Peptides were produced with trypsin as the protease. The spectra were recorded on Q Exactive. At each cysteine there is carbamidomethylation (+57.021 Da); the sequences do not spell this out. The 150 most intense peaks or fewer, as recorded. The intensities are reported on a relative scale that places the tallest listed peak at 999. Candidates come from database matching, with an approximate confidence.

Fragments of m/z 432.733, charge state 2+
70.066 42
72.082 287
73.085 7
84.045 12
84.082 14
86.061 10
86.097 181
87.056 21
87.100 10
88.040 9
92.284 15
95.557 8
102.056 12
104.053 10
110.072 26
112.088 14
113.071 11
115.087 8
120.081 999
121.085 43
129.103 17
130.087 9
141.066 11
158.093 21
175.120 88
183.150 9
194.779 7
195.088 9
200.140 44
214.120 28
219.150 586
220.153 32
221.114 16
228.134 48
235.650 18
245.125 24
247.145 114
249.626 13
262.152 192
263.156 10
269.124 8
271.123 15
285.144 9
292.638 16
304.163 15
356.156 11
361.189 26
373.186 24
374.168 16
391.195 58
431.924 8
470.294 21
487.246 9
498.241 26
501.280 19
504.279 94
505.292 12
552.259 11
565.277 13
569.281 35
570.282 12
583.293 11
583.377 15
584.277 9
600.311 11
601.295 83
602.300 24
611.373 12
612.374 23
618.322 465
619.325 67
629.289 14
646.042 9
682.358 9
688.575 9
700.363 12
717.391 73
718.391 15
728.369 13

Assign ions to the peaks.
72.082: imm. V | 73.085: imm. V+i | 84.045: imm. E-H2O | 86.097: imm. L/I | 87.056: imm. N | 87.100: imm. L/I+i | 102.056: imm. E | 112.088: imm. R-NH3 | 120.081: imm. F | 121.085: imm. F+i | 158.093: y1-NH3 | 175.120: y1 | 200.140: internal NL-CO | 214.120: internal VN | 219.150: a2 | 220.153: a2+i | 228.134: internal NL | 245.125: y2-NH3 | 247.145: b2 | 262.152: y2 | 263.156: y2+i | 361.189: b3 | 373.186: y3-H2O | 374.168: y3-NH3 | 391.195: y3 | 504.279: y4 | 600.311: y5-H2O | 601.295: y5-NH3 | 602.300: y5-NH3+i | 618.322: y5 | 619.325: y5+i | 700.363: y6-NH3 | 717.391: y6 | 718.391: y6+i

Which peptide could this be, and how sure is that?
FVNLESR (99%)

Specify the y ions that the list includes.
y1, y2, y3, y4, y5 and y6.

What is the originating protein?
Chorismate synthase protein (MDCFG202_LOCUS518521, A0A9N8RP57, Gibberella zeae), residues 114 to 120 (shared; other genes: 1).